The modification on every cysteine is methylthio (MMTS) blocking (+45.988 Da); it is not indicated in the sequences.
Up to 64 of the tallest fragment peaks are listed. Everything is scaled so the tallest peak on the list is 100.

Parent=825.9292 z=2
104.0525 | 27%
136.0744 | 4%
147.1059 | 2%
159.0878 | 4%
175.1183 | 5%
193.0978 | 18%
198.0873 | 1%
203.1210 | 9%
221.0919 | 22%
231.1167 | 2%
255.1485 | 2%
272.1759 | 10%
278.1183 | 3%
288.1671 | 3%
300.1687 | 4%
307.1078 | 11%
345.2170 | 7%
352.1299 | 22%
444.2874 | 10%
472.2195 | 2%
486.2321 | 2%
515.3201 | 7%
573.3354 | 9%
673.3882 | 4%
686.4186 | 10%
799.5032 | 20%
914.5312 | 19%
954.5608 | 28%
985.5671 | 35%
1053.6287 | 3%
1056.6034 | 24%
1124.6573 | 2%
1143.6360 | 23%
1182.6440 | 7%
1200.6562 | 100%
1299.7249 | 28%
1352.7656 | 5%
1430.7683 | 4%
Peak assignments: y12 1200.66 | y9 985.57 | y13 1299.72 | imm. M 104.05 | y10 1056.60 | y11 1143.64 | b3 352.13 | b2 221.09 | y7 799.50 | y8 914.53 | a2 193.10 | y6 686.42 | y5 573.34 | int(MV-CO) 203.12 | y12-H2O 1182.64 | y1 175.12 | imm. Y 136.07 | y14 1430.77 | int(MV) 231.12
Putative peptide: GYMVGSAADLLEVGLR (0.99)
PTMs: none; Chemical formula: C72H119N19O23S; Calculated mass: 1649.8447 Da; Precursor mass error: -0.5 ppm; Explained intensity: 78%; Cleavages seen: 11 of 15; Order not fixed by the main ion series: G1-Y2, E12-L15

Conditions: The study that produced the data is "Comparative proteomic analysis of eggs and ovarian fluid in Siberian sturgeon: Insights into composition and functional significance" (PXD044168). Sample from Acipenser baerii. Protease for the digest: trypsin. Spectrometer: Orbitrap Exploris 480.